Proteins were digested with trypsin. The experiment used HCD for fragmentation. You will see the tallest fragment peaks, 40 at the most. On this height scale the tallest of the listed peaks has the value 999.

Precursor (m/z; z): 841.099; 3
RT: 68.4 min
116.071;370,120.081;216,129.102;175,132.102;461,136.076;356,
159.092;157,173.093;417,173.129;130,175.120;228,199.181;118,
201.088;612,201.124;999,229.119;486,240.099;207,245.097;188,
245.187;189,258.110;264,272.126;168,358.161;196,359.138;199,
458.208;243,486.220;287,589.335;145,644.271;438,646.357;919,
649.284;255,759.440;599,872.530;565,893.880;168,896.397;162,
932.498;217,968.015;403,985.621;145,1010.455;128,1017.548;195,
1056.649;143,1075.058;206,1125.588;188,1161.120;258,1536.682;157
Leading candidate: AEATDVANAVLDGTDAILLGAETLR plus a sodium ion in place of a proton (+21.982 Da), site not determined - 90%
Peak identities: 175.120 y1; 589.335 y5; 646.357 y6; 759.440 y7; 872.530 y8; 985.621 y9; 1056.649 y10; 932.498 y18^2; 968.015 y19^2; 1017.548 y20^2; 1075.058 y21^2; 1125.588 y22^2; 1161.120 y23^2; 201.088 b2; 272.126 b3; 1536.682 b16; 173.093 a2; 240.099 internal GAE-18; 258.110 internal GAE